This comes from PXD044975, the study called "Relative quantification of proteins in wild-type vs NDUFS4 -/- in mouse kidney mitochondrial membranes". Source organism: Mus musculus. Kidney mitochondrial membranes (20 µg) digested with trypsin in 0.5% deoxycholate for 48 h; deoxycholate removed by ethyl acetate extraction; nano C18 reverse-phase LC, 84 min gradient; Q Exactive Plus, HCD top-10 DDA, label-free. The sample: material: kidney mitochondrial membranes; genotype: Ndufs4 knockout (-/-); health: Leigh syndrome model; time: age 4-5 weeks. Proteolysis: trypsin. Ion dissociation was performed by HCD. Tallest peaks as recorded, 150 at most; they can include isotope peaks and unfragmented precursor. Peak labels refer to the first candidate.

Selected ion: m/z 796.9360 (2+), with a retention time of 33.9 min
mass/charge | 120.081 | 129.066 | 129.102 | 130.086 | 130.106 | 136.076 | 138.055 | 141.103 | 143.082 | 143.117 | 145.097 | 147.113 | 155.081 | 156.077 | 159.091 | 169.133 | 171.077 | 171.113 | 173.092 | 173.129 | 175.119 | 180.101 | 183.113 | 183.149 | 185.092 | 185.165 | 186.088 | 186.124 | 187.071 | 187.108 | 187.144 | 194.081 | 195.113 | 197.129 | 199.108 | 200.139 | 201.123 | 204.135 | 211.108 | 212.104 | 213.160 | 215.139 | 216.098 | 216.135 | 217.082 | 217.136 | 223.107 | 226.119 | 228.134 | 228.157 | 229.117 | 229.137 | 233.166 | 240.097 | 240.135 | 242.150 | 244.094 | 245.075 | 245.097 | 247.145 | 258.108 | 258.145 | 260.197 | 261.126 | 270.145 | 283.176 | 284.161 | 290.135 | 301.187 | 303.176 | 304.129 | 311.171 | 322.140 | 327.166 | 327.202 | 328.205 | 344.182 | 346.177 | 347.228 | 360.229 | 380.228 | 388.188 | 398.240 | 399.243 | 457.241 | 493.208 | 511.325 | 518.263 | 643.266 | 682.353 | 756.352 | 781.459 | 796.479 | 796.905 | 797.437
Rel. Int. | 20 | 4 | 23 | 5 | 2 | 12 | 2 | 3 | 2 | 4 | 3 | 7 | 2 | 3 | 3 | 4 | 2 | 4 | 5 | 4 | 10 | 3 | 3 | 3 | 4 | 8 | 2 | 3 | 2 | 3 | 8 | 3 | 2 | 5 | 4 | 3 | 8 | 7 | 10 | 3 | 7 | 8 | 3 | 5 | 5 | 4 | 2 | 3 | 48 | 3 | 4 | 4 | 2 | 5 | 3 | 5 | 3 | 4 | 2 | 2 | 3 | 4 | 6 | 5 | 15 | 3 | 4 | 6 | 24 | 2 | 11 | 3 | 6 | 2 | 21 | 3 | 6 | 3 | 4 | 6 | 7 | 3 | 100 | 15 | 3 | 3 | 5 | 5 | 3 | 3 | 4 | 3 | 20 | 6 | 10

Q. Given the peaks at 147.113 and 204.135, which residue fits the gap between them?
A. Difference 57.022, in line with glycine (G) (residue mass 57.021).

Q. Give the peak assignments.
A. 147.113 = y1 +K; 204.135 = y2 +G; 301.187 = y3 +P; 398.240 = y4 +P; 511.325 = y5 +L; 781.459 = y8 +GNV; 228.134 = b2 +VQ; 327.202 = b3 +V; 129.102 = y1-H2O; 130.086 = y1-NH3; 186.124 = y2-H2O; 187.108 = y2-NH3; 283.176 = y3-H2O; 284.161 = y3-NH3; 380.228 = y4-H2O; 211.108 = b2-NH3; 200.139 = a2; 155.081 = int. PG; 185.165 = int. VI-CO; 186.088 = int. QG; 195.113 = int. PP; 201.123 = int. ID-CO; 213.160 = int. VI; 217.082 = int. DE-CO; 229.117 = int. ID; 240.097 = int. EQ-H2O; 245.075 = int. DE; 258.108 = int. EQ; 130.106 = y1-H2O 13C; 229.137 = b2 13C; 328.205 = b3 13C; 399.243 = y4 13C

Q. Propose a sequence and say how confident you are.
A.
1. VQVIDEQGNVLPPGK (0.99)

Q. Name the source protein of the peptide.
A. Acyl-coenzyme A synthetase ACSM2, mitochondrial (Acsm2, Q8K0L3), residues 393 to 407.

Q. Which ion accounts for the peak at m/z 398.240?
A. The identity of the m/z 398.240 peak is y4: the last 4 residues (PPGK), charge 1+.

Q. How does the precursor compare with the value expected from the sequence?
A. The deviation from the calculated m/z of 796.9358 is +0.3 ppm.